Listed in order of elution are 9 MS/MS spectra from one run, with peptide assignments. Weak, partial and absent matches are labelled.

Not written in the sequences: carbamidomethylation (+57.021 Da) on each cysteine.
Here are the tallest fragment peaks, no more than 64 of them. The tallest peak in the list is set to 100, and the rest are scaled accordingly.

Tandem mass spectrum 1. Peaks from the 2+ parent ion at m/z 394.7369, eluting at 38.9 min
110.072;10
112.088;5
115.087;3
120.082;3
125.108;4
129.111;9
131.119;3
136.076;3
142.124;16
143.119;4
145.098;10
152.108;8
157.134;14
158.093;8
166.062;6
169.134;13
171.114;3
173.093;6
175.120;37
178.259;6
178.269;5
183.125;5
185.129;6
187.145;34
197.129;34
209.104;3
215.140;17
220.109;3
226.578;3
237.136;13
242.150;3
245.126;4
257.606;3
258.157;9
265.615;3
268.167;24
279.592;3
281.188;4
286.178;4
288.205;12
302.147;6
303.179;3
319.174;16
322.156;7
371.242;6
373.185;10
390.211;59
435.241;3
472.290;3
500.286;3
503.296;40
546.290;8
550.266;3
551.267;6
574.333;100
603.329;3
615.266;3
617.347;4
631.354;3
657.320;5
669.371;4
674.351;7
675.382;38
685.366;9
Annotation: immonium R-NH3 (112.088), TA-CO internal (145.098), AI-CO internal (157.134), y1-NH3 (158.093), TA internal (173.093), y1 (175.120), AI internal (185.129), a2 (187.145), b2-H2O (197.129), b2 (215.140), IAG internal (242.150), y2-NH3 (245.126), b3-H2O (268.167), b3 (286.178), y3-NH3 (302.147), y3 (319.174), y4-NH3 (373.185), y4 (390.211), y5 (503.296), y6 (574.333), y7 (675.382)
Candidate: LTAIAGSR, 0.99
Mass error: +5.1 ppm
Bonds covered: 6 of 7
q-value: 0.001
Neutral mass: 787.459 Da
Order not shown by the fragments: G6-S7

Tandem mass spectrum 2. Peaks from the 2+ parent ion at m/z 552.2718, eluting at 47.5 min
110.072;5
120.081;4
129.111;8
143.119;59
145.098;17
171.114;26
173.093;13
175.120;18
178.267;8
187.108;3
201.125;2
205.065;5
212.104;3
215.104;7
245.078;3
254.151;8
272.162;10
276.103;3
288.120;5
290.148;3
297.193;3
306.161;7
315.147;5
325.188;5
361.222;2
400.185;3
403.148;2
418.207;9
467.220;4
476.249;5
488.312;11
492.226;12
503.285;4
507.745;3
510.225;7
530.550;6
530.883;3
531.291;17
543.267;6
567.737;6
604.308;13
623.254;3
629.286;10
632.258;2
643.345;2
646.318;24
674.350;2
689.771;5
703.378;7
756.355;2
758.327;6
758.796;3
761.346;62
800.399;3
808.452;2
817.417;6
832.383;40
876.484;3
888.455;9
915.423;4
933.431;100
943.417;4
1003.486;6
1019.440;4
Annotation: a2 (143.119), TA-CO internal (145.098), b2 (171.114), TA internal (173.093), y1 (175.120), VT internal (201.125), b3-H2O (254.151), b3 (272.162), TAD internal (288.120), y2 (290.148), y5-NH3^2+ (315.147), b4-H2O (325.188), TADD internal (403.148), y3 (418.207), y8^2+ (467.220), y9-H2O^2+ (507.745), y4 (531.291), precursor-H2O^2+ (543.267), y5-NH3 (629.286), y5 (646.318), y6 (761.346), y7 (832.383), y8-H2O (915.423), y8 (933.431)
Candidate: AVTADDLQDR, 0.99
Mass error: +3.2 ppm
Bonds covered: 8 of 9
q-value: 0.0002
Neutral mass: 1102.529 Da
Order not shown by the fragments: A1-V2
Likely also present: VDANVQDVSR [z=2] - b2 (215.104), y3 (361.222), b4 (400.185), y4 (476.249), y5 (604.308), y6 (703.378), y7 (817.417), y8 (888.455), y9 (1003.486)

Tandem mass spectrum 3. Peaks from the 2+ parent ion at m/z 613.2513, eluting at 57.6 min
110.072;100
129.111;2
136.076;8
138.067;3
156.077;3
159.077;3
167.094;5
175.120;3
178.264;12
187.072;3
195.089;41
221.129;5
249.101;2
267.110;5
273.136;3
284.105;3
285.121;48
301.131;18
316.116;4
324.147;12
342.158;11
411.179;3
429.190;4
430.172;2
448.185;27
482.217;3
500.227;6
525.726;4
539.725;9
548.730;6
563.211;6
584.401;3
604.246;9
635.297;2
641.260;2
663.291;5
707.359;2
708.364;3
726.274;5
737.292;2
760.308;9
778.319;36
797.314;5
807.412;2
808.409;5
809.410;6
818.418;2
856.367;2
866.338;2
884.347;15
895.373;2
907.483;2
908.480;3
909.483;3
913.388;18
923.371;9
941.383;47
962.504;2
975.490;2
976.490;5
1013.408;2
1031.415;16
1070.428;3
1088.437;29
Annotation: immonium H (110.072), immonium Y (136.076), SA internal (159.077), a2 (167.094), b2 (195.089), y2-H2O (267.110), YH-CO internal (273.136), y2 (285.121), YH internal (301.131), b3-H2O (324.147), b3 (342.158), b4-H2O (411.179), b4 (429.190), y3-H2O (430.172), y3 (448.185), b5-H2O (482.217), b5 (500.227), b9^2+ (539.725), y4 (563.211), precursor-H2O^2+ (604.246), a6 (635.297), b6 (663.291), y5 (726.274), b7-H2O (760.308), b7 (778.319), y6 (797.314), y7-H2O (866.338), y7 (884.347), a8 (913.388), b8-H2O (923.371), b8 (941.383), y8-H2O (1013.408), y8 (1031.415), y9-H2O (1070.428), y9 (1088.437)
Candidate: HGFSAYDYHE, 0.99
Mass error: +3.6 ppm
Bonds covered: 9 of 9
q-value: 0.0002
Neutral mass: 1224.488 Da
Order not shown by the fragments: none

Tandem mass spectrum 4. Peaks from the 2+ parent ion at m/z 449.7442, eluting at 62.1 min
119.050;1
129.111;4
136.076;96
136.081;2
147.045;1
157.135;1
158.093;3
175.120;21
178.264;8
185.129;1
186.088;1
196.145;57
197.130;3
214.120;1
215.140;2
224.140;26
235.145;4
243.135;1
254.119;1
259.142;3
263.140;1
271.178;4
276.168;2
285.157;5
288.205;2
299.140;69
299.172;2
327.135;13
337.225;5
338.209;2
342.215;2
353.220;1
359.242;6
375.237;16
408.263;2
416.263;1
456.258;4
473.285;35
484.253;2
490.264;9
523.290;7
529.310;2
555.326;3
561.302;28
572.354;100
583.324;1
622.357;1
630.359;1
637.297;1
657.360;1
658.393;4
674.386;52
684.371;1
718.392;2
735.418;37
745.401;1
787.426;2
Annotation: immonium Y (136.076), AI-CO internal (157.135), y1-NH3 (158.093), y1 (175.120), AI internal (185.129), NA internal (186.088), VN internal (214.120), YV-CO internal (235.145), YV internal (263.140), y2-NH3 (271.178), VNA internal (285.157), y2 (288.205), a2 (299.140), NAI internal (299.172), b2 (327.135), y3-NH3 (342.215), y3 (359.242), y4-NH3 (456.258), y4 (473.285), y5-NH3 (555.326), y5 (572.354), y6-NH3 (718.392), y6 (735.418)
Candidate: YYVNAIR, 0.99
Mass error: +3.3 ppm
Bonds covered: 6 of 6
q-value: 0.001
Neutral mass: 897.474 Da
Order not shown by the fragments: none

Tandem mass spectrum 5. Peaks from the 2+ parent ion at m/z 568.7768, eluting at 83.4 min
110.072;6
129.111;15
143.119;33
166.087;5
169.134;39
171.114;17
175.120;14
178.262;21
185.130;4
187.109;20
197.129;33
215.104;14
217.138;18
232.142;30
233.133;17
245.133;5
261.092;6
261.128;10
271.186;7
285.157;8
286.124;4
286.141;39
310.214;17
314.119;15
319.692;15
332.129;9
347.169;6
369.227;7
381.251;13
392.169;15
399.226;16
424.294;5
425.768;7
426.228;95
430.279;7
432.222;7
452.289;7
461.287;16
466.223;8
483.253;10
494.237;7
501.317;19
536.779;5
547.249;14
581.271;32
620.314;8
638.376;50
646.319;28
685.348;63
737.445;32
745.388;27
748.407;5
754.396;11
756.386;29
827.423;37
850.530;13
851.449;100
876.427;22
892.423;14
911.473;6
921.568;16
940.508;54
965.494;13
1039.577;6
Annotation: y1 (175.120), a2 (217.138), y2 (232.142), b2 (245.133), b3 (392.169), y4 (432.222), precursor-CH4SO^2+ (536.779), y5 (547.249), y6 (646.319), y7 (745.388), y8 (892.423)
Candidate: MIM(ox)VVDEAGR, 0.50 / M(ox)IMVVDEAGR, 0.40
The doubt is over which residue is modified.
Neutral mass: 1135.539 Da
Likely also present: DVALVHAAIAR [z=2] - b2 (215.104), b3 (286.141), b4 (399.226), y4 (430.279), y5 (501.317), y6 (638.376), y7 (737.445), y8 (850.530), y9 (921.568)

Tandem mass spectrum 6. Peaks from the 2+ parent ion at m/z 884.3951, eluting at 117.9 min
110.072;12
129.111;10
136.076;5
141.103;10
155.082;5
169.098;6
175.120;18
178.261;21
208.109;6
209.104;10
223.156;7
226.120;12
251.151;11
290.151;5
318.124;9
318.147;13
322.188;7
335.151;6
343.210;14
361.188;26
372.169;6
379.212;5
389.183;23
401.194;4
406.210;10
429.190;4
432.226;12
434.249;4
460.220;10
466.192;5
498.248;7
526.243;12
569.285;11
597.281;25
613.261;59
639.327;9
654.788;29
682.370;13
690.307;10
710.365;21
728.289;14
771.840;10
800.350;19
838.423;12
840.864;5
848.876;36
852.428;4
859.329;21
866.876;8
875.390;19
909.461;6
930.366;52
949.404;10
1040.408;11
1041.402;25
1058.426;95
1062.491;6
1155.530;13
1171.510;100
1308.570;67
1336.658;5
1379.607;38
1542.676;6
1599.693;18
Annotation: immonium H (110.072), immonium Y (136.076), a2 (141.103), PG internal (155.082), b2 (169.098), y1 (175.120), b3-H2O (208.109), AH internal (209.104), HL-CO internal (223.156), b3 (226.120), HL internal (251.151), y2-NH3 (318.124), PGY internal (318.147), AHL internal (322.188), y2 (335.151), a4 (361.188), YAH internal (372.169), HLQ internal (379.212), b4 (389.183), GYAH internal (429.190), a5 (432.226), b5 (460.220), y3 (466.192), PGYAH internal (526.243), a6 (569.285), b6 (597.281), y4 (613.261), PGYAHL internal (639.327), y10^2+ (654.788), a7 (682.370), y11^2+ (690.307), b7 (710.365), y5 (728.289), y12^2+ (771.840), y13^2+ (800.350), b8 (838.423), y14^2+ (848.876), y6 (859.329), precursor-H2O^2+ (875.390), b9 (909.461), y7 (930.366), y8-H2O (1040.408), y8-NH3 (1041.402), y8 (1058.426), b11 (1155.530), y9 (1171.510), y10 (1308.570), y11 (1379.607), y12 (1542.676), y13 (1599.693)
Candidate: APGYAHLQAMDFMCR, 0.99
Mass error: +3.7 ppm
Bonds covered: 14 of 14
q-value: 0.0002
Neutral mass: 1766.776 Da
Order not shown by the fragments: none

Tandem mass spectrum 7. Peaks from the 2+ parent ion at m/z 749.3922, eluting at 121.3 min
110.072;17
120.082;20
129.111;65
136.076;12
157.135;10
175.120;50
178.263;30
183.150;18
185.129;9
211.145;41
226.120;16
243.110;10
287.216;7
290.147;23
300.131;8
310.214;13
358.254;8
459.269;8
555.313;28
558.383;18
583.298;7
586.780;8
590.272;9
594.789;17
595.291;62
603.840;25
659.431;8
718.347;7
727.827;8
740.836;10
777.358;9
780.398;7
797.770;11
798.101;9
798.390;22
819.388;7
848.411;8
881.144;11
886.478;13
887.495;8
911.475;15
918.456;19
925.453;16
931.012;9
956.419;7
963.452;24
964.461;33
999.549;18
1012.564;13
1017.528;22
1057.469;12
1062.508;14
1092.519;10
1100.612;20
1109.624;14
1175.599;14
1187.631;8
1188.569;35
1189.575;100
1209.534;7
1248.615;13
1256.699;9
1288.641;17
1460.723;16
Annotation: y1 (175.120), a2 (183.150), b2 (211.145), b3 (310.214), y10^2+ (594.789), y6 (777.358), y8 (963.452), y10 (1188.569)
Candidate: LPVPQSVLECAER, 0.90
Mass error: +2.8 ppm
Bonds covered: 5 of 12
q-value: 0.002
Neutral mass: 1496.770 Da
Order not shown by the fragments: L1-P2, P4-Q5, S6-V7, L8-E12

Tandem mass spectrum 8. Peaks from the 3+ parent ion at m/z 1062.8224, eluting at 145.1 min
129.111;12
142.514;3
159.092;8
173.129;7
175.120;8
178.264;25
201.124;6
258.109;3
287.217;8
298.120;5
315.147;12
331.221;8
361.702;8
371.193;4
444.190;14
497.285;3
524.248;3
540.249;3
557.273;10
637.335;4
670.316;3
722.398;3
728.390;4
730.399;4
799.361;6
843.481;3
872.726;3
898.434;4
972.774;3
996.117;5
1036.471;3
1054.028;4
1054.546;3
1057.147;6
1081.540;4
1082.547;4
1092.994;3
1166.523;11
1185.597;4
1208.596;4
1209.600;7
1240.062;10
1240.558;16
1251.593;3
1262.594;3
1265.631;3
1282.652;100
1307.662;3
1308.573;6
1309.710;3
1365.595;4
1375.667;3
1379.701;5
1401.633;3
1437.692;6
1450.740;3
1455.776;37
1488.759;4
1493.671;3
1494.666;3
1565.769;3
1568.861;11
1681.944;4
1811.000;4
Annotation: a2 (173.129), y1 (175.120), b2 (201.124), y2 (331.221), y5^2+ (361.702), y5 (722.398), y25^3+ (996.117), precursor-NH3^3+ (1057.147), y18^2+ (1092.994), y19^2+ (1166.523), y20^2+ (1240.062), y20^2+ 13C (1240.558), y25^2+ (1493.671)
Candidate: TVANANHFFNGQVETLMGECEDYLDRR, 0.90
Mass error: +5.0 ppm
Bonds covered: 7 of 26
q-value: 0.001
Neutral mass: 3185.445 Da
Order not shown by the fragments: T1-V2, A3-H7, N10-D22, Y23-D25

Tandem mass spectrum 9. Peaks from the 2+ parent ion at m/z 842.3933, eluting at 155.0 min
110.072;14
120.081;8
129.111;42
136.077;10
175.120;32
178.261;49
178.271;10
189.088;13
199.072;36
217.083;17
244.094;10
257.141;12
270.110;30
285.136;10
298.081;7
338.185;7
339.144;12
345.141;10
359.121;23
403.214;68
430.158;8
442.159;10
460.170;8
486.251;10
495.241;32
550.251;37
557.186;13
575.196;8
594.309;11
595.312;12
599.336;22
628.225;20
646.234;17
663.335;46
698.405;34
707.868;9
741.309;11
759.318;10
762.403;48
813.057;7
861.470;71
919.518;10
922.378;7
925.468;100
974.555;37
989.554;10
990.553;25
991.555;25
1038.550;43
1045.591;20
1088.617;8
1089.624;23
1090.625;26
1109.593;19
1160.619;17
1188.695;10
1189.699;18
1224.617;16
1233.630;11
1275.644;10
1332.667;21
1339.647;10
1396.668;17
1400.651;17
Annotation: immonium Y (136.077), y1 (175.120), a2 (189.088), b2-H2O (199.072), b2 (217.083), AGD internal (244.094), b3-H2O (270.110), b4 (345.141), AGDD internal (359.121), y3 (403.214), b5-H2O (442.159), b5 (460.170), y4-CH4SO (486.251), y4 (550.251), b6-H2O (557.186), b6 (575.196), y5-CH4SO (599.336), b7-H2O (628.225), b7 (646.234), y5 (663.335), y6-CH4SO (698.405), b8-H2O (741.309), b8 (759.318), y6 (762.403), y7-CH4SO (861.470), b9 (922.378), y7 (925.468), y8-CH4SO (974.555), y8 (1038.550), y9-CH4SO (1045.591), y9 (1109.593), y10-CH4SO (1160.619), y10 (1224.617), y11-CH4SO (1275.644), y12-CH4SO (1332.667), y11 (1339.647), y12 (1396.668)
Candidate: DTAGDDALYVLM(ox)PMR, 0.98
Mass error: +4.5 ppm
Bonds covered: 12 of 14
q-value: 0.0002
Neutral mass: 1682.772 Da
Order not shown by the fragments: D1-T2, P13-M14

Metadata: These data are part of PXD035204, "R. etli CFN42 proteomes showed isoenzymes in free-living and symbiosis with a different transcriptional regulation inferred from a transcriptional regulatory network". Sample organism: Rhizobium etli CFN 42. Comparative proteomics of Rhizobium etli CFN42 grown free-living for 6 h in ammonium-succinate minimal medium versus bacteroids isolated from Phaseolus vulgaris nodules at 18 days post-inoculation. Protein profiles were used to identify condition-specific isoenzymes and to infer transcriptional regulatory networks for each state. Recorded for this sample: strain: CFN42; material: bacteroids from root nodules; setting: symbiosis with Phaseolus vulgaris; time: 18 days post-inoculation. The protein sample was treated with trypsin for digestion. Setup: LTQ, HCD.